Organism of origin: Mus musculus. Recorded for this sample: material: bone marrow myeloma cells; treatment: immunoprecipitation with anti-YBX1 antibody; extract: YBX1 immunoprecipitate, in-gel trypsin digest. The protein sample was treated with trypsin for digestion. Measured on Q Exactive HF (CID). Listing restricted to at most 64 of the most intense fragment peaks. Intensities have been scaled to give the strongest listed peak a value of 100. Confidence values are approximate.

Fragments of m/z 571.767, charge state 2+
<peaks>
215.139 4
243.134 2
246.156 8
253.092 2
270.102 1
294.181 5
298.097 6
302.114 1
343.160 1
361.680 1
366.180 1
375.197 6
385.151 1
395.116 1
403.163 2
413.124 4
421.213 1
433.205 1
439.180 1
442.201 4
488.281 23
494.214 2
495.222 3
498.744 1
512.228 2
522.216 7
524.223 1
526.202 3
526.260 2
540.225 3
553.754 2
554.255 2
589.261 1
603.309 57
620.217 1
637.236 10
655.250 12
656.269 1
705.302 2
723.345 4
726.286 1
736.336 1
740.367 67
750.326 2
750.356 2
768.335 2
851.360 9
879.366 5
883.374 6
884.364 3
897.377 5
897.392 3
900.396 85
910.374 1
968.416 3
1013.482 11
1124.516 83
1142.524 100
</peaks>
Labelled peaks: 246.156 y2 +AR, 375.197 y3 +E, 488.281 y4 +L, 603.309 y5 +D, 740.367 y6 +H, 900.396 y7 +C(cam), 1013.482 y8 +I, 243.134 b2 +EI, 403.163 b3 +C(cam), 540.225 b4 +H, 655.250 b5 +D, 768.335 b6 +L, 897.377 b7 +E, 968.416 b8 +A, 723.345 y6-NH3, 361.680 y6-H2O²⁺, 883.374 y7-NH3, 385.151 b3-H2O, 522.216 b4-H2O, 637.236 b5-H2O, 750.326 b6-H2O, 879.366 b7-H2O, 215.139 a2, 512.228 a4, 1142.524 precursor, 253.092 int(HD), 270.102 int(C(cam)H-CO), 298.097 int(C(cam)H), 366.180 int(HDL), 413.124 int(C(cam)HD), 495.222 int(HDLE)
Interpretation: EIC(cam)HDLEAR (high)
Modifications: carbamidomethylation on C3
Formula: C46H75N15O17S
Calculated mass: 1141.5186 Da
Matched intensity: 76%
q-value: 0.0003
Protein's organism: Mus musculus
Stretches of unproven order: none